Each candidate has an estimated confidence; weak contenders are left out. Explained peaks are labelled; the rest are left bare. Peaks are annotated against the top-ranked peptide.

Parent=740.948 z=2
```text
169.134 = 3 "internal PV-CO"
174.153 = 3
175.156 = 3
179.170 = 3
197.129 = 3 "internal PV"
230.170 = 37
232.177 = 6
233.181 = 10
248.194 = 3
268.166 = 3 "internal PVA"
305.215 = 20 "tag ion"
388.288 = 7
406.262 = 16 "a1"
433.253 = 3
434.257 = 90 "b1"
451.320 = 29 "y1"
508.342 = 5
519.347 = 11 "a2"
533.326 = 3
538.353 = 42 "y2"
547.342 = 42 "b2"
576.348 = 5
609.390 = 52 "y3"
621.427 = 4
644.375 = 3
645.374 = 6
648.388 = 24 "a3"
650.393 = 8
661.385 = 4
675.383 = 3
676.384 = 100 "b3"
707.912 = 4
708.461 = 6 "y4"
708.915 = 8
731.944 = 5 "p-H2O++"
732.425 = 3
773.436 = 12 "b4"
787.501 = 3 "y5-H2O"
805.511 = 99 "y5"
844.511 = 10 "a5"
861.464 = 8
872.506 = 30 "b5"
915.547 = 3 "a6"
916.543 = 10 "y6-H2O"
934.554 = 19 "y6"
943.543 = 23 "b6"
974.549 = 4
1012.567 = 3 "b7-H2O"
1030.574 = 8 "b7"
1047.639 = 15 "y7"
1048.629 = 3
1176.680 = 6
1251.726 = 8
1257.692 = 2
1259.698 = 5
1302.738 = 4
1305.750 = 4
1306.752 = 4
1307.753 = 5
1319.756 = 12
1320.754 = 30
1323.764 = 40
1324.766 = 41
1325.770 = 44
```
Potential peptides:
1. [TMTpro]-EIEPVASK[TMTpro] (99%)
Mods: a TMTpro tag on the N-terminus and a TMTpro tag on K8
Theoretical neutral mass: 1479.8794 Da
Cleavages seen: 7 of 7
From protein: Replication factor C subunit 1 (RFC1, P35251)
Stretches of unproven order: none

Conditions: The sample: organism: Homo sapiens; influenza A virus; strain: A549; material: cells; fraction: F13. The proteins underwent trypsin digestion. MS2 fragmentation method: HCD.